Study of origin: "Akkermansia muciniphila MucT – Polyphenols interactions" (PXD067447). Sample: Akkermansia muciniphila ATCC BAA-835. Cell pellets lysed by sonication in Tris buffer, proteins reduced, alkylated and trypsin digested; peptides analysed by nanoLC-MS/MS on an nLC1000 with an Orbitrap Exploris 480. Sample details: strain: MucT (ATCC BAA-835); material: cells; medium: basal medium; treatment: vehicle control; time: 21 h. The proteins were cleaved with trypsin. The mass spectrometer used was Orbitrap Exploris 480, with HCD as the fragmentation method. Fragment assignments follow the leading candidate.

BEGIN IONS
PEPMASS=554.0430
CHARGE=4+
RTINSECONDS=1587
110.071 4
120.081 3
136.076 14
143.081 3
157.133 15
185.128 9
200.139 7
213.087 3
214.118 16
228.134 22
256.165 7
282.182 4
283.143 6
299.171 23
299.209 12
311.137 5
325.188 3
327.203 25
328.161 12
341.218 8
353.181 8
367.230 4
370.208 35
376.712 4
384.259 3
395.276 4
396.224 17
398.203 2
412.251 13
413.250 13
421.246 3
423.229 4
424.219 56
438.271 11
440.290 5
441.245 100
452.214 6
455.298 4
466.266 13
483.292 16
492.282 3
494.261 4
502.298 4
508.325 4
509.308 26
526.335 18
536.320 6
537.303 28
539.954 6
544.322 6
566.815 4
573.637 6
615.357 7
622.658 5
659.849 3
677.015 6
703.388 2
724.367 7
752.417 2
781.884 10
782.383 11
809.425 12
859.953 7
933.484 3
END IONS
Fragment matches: 157.133 = a2, 136.076 = imm Y, 809.425 = y15 2+, 185.128 = b2, 615.357 = y6, 859.953 = y16 2+, 677.015 = y18 3+, 539.954 = y15 3+, 573.637 = y16 3+, 544.322 = y5, 622.658 = y17 3+, 110.071 = imm H, 376.712 = y7 2+, 120.081 = imm F, 933.484 = y17 2+, 752.417 = y7, 703.388 = y13 2+
Proposed peptides: {"ALYFTPDRIPEGTHAGQLAR": "90%"}
Modifications: none | Chemical formula: C99H153N29O29 | Calculated mass: 2212.1389 Da | Mass error: +1.8 ppm | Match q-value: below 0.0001 | Taxon: Akkermansia muciniphila | Neutral mass: 2212.143 Da | Residues whose order the peaks leave open: A1-L2, P6-D7, R8-T13, G16-R20